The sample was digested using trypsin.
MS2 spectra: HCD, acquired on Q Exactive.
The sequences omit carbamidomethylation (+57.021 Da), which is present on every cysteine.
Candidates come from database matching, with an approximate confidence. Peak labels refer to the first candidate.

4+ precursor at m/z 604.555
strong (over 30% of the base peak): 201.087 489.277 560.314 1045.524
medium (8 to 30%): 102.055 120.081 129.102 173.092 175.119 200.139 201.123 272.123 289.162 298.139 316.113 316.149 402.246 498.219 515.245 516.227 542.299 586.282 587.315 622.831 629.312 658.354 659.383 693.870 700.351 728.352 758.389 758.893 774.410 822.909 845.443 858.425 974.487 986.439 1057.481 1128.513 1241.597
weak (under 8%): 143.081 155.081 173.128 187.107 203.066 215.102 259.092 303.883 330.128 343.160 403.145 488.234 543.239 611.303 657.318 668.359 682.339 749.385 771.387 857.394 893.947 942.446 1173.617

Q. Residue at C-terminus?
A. Arginine (R)

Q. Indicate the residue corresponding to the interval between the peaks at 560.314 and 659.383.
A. That is a gap of 99.069, so it matches valine (V) (residue mass 99.068).

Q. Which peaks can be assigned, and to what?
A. 102.06 -> imm E, 143.08 -> AA internal, 173.09 -> a2, 173.13 -> SL-CO internal, 175.12 -> y1, 187.11 -> DV-CO internal, 200.14 -> AK internal, 201.09 -> b2, 201.12 -> SL internal, 203.07 -> DS internal, 215.10 -> DV internal, 259.09 -> EE internal, 272.12 -> AAE internal, 289.16 -> y2, 298.14 -> DSL-H2O internal, 316.11 -> b3, 316.15 -> DSL internal, 330.13 -> AEE internal, 343.16 -> EAAA internal, 402.25 -> y3, 403.15 -> b4, 488.23 -> a5, 489.28 -> y4, 498.22 -> b5-H2O, 516.23 -> b5, 542.30 -> y5-H2O, 560.31 -> y5, 587.32 -> y11(2+), 611.30 -> b6-H2O, 622.83 -> y12(2+), 629.31 -> b6, 658.35 -> y13(2+), 659.38 -> y6, 682.34 -> b7-H2O, 693.87 -> y14(2+), 700.35 -> b7, 749.39 -> y15-H2O(2+), 758.39 -> y15(2+), 758.89 -> y15(2+) isotope, 771.39 -> b8, 774.41 -> y7, 822.91 -> y16(2+), 845.44 -> y8, 858.43 -> y17(2+), 893.95 -> y18(2+), 974.49 -> y9, 1045.52 -> y10, 1173.62 -> y11

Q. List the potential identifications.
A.
  AEDSLLAAEEAAAKAEADVASLNR 0.99

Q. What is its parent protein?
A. Isoform 6 of Tropomyosin alpha-1 chain (TPM1, P09493-6), residues 67 to 90.